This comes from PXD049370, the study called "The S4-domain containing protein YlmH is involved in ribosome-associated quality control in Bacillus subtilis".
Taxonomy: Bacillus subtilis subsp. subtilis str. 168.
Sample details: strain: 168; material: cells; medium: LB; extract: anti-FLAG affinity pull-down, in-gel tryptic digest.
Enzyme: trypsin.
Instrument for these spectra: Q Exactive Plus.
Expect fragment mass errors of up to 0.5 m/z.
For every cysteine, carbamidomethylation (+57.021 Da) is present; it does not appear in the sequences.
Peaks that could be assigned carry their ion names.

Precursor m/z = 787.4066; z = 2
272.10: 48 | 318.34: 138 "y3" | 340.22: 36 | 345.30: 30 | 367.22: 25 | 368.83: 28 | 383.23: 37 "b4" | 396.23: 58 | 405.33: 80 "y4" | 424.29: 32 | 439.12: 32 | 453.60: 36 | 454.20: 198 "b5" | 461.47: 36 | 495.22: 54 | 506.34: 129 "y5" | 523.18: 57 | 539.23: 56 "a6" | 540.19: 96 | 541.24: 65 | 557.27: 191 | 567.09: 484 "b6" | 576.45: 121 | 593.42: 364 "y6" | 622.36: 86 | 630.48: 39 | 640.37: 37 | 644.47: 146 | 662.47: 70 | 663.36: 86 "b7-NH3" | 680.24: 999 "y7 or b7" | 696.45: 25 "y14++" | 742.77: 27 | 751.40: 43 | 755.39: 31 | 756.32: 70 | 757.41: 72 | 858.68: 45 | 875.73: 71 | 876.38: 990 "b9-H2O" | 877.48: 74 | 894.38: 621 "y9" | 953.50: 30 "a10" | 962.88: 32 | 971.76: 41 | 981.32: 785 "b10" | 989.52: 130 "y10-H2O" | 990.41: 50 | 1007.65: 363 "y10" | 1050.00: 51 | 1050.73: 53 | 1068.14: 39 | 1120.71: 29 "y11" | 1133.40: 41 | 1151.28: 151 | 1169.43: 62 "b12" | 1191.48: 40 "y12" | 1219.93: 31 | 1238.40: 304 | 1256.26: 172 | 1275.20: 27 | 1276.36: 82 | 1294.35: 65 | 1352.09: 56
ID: (-17.03)-QAAEAILTLSSTSNGK
Reliability: 0.99
Close rivals: nothing close
Molecular formula: C66H112N18O26; Calculated monoisotopic mass: 1572.7995 Da; Explained intensity: 66%; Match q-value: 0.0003; Protein's organism: Bacillus subtilis; Observed mass: 1572.799 Da; Residues whose order the peaks leave open: Q1-A2, A3-E4, T8-S10, N14-K16